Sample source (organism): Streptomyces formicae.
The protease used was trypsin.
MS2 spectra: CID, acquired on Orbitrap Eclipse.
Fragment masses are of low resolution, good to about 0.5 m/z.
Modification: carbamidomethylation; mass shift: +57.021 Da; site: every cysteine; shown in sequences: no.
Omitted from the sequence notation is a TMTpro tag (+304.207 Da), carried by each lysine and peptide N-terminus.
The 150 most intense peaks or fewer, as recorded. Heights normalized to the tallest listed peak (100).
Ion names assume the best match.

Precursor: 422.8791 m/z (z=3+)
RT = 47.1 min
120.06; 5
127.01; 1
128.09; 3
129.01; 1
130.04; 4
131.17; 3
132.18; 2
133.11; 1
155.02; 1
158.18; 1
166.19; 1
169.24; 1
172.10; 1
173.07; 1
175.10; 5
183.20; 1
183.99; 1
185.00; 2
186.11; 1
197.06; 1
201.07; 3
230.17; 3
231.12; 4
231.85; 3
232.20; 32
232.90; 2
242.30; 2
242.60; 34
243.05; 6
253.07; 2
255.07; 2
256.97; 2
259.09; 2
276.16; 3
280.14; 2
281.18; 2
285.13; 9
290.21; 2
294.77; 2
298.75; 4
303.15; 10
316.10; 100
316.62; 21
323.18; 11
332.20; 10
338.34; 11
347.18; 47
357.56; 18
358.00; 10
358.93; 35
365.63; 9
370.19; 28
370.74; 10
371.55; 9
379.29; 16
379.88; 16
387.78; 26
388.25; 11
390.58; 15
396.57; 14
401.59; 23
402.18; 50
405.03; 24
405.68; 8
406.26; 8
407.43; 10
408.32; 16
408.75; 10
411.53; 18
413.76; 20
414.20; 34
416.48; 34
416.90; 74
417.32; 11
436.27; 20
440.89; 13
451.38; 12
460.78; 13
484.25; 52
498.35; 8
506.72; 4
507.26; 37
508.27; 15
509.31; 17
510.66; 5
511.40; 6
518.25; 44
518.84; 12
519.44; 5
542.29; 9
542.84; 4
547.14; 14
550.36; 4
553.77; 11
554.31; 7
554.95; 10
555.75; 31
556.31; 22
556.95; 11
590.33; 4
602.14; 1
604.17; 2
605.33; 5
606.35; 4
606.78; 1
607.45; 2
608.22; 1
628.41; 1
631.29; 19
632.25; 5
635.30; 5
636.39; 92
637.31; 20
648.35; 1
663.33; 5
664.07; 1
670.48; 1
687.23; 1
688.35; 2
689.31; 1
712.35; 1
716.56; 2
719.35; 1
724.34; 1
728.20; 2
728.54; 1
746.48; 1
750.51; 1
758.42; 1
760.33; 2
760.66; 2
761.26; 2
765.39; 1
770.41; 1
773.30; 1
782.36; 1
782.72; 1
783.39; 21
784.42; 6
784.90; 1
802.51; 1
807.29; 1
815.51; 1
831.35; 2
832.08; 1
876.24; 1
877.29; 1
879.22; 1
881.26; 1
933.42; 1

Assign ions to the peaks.
  175.10 y1 +R
  232.20 y2 +G
  347.18 y3 +D
  484.25 y4 +H
  242.60 y4^2
  631.29 y5 +F
  316.10 y5^2
  831.35 y7 +AE
  416.48 y7^2
  436.27 b1 +M
  507.26 b2 +A
  636.39 b3 +E
  783.39 b4 +F
  460.78 b5^2 +H
  518.25 b6^2 +D
  509.31 b6-H2O^2
  408.32 a1
  120.06 F immonium
  508.27 b2+i
  632.25 y5+i
  637.31 b3+i
  784.42 b4+i

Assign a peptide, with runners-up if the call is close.
MAEFHDGR (confident)

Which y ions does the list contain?
y1, y2, y3, y4, y5 and y7.